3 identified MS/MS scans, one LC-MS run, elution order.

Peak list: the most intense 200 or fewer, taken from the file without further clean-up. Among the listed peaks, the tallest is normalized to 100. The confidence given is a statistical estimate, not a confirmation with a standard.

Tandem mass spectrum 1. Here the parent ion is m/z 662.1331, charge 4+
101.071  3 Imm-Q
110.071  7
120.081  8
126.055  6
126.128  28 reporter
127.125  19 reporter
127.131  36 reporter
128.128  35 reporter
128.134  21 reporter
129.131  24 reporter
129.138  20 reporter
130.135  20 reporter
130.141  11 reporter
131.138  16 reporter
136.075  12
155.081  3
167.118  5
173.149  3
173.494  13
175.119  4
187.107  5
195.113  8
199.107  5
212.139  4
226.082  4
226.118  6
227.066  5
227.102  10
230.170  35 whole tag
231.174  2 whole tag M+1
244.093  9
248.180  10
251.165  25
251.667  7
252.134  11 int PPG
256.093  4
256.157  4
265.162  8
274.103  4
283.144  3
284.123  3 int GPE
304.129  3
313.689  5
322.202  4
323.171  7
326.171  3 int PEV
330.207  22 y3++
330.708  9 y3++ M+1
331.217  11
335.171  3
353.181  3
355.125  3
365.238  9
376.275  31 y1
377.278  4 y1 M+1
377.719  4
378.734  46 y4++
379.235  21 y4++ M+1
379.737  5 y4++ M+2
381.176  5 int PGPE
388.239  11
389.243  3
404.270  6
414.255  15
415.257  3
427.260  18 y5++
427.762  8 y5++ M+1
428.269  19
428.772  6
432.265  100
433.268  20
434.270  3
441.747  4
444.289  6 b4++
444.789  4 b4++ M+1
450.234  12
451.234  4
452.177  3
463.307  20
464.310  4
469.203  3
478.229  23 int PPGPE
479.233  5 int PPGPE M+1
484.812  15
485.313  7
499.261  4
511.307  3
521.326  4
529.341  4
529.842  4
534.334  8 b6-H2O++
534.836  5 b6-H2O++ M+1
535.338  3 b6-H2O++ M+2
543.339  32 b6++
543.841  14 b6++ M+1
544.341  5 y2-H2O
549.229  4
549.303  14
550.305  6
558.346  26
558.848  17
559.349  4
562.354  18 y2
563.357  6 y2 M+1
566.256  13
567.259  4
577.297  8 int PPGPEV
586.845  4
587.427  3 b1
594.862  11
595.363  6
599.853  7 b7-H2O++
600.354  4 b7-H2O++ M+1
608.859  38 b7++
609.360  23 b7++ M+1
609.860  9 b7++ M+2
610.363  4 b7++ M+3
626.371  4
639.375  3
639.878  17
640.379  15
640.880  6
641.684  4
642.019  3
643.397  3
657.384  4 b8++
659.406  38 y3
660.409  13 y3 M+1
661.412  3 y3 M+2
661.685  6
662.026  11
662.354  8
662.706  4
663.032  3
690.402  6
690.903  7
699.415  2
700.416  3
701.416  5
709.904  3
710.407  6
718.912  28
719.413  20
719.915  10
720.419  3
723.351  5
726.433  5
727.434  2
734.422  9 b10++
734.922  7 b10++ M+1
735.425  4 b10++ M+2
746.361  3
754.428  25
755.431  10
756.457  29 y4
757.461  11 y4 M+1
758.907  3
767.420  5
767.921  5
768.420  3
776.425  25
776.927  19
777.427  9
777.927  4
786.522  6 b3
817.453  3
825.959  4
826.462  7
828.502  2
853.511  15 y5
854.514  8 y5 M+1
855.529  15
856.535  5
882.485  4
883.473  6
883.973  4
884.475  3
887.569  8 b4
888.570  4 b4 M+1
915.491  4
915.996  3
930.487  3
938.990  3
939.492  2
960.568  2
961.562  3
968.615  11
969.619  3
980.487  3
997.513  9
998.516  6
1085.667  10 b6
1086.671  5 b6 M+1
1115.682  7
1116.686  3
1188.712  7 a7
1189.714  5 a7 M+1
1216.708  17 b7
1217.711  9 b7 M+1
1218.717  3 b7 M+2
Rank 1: (tmt)-K(tmt)AQTPTMPPGPEVPPPWK(tmt) (0.99)
Cleavages seen: 12 of 17; Order taken from the database: A2-Q3, P5-T6, P9-G10, P11-V13

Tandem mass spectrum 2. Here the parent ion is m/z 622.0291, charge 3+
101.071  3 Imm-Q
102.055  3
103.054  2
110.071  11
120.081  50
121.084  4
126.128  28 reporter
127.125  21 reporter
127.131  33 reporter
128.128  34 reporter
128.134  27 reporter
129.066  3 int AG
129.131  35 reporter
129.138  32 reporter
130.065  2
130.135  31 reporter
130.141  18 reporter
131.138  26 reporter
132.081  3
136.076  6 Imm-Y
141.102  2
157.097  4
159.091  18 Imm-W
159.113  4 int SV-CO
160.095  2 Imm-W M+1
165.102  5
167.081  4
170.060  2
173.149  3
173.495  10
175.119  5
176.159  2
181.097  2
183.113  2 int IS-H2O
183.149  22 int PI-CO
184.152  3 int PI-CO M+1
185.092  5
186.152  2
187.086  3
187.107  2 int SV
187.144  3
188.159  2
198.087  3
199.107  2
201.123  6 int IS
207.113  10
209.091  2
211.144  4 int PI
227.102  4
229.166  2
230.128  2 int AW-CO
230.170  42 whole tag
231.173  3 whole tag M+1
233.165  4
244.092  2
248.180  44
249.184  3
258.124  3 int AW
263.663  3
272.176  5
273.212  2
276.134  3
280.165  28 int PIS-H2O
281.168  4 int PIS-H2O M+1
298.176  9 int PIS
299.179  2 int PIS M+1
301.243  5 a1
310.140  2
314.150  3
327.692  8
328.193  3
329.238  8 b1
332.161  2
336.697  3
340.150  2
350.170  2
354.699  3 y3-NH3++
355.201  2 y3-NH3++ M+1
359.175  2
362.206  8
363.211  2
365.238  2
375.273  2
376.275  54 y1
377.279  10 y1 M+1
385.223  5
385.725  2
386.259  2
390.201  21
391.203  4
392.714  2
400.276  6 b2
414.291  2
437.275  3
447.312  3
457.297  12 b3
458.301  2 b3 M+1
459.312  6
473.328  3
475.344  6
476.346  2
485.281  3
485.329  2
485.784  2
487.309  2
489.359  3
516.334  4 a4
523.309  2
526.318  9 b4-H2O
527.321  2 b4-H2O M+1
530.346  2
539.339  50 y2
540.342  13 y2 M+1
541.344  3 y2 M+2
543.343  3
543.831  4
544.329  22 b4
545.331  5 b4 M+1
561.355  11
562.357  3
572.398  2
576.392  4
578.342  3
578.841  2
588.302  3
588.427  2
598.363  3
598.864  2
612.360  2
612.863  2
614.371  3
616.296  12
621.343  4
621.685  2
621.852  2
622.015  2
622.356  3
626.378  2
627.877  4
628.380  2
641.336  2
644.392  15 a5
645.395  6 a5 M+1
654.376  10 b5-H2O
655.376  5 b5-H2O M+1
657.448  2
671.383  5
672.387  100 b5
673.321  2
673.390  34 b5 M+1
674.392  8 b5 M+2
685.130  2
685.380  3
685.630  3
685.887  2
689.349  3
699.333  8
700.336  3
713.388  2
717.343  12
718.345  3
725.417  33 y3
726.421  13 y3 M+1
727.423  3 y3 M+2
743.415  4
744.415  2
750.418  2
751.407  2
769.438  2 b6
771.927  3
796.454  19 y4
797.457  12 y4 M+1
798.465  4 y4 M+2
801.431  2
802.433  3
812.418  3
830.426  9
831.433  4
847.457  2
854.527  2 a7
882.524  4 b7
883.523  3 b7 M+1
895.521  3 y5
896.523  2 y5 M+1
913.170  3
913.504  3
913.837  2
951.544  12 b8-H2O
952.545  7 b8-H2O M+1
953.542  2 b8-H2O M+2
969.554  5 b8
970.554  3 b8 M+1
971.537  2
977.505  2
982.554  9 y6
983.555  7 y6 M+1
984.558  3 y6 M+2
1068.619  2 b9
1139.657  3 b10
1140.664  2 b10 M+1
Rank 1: (tmt)-VAGSQPISVAWYK(tmt) (0.99)
Cleavages seen: 12 of 12; Order taken from the database: none

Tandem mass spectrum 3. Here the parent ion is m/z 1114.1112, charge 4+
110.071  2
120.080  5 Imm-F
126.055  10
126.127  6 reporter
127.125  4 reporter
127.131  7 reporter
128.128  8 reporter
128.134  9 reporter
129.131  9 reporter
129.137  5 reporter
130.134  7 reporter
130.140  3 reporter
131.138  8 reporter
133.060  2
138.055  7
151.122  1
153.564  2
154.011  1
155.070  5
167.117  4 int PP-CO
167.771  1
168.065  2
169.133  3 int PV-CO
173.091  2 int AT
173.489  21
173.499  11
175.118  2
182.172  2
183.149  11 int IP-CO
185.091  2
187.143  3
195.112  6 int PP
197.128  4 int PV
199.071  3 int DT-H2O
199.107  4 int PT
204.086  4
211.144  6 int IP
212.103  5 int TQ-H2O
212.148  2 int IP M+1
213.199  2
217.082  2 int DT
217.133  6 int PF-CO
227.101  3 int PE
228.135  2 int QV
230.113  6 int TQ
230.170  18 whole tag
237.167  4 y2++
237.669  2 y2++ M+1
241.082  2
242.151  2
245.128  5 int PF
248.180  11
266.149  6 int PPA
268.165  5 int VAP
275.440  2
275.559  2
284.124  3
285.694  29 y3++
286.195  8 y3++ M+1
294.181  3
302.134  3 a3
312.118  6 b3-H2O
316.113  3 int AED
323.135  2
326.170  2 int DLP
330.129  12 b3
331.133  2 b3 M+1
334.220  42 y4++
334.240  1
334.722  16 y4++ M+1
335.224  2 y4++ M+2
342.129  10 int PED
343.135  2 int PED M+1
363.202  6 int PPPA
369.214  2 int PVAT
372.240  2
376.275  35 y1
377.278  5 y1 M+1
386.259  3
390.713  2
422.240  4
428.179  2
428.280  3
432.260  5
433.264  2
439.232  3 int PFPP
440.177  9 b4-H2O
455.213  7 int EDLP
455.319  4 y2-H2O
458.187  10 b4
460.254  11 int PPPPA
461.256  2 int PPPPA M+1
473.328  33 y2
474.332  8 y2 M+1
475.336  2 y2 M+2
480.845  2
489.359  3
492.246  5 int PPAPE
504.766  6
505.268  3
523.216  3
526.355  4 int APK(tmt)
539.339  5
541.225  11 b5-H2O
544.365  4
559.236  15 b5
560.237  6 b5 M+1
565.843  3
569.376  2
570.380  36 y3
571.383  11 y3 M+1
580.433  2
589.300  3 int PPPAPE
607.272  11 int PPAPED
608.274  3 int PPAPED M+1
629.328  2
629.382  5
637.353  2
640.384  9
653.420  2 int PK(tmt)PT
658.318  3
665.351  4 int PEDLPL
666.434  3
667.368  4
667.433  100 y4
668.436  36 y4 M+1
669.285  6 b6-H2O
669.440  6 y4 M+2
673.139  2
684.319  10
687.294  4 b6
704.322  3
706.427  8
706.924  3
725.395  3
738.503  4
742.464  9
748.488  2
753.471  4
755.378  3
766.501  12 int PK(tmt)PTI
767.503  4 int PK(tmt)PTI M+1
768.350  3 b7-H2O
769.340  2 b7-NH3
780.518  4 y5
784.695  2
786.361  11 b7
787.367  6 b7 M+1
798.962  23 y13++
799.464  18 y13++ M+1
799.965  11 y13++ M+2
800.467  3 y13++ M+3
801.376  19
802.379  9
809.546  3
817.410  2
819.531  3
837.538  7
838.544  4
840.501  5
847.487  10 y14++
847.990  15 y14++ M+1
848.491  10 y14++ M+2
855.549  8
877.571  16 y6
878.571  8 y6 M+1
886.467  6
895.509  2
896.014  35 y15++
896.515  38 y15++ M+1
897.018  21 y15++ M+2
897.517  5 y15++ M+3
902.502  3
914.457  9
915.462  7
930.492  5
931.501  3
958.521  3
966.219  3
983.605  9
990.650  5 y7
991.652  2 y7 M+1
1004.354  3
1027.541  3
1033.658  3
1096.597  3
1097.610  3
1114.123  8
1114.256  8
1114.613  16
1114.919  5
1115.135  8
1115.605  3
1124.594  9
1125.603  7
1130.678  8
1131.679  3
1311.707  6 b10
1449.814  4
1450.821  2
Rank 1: (ac)-ADTQTQVAPK(tmt)PTIPVATAEDLPFPPPPAPEDLPLPPPK(tmt) (0.90)
Cleavages seen: 16 of 37; Order taken from the database: A1-T3, A8-K10, P11-F23, P26-D31

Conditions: Source species: Sus scrofa domesticus. Protease: trypsin. The measurements used Orbitrap Fusion as the mass spectrometer and HCD for fragmentation.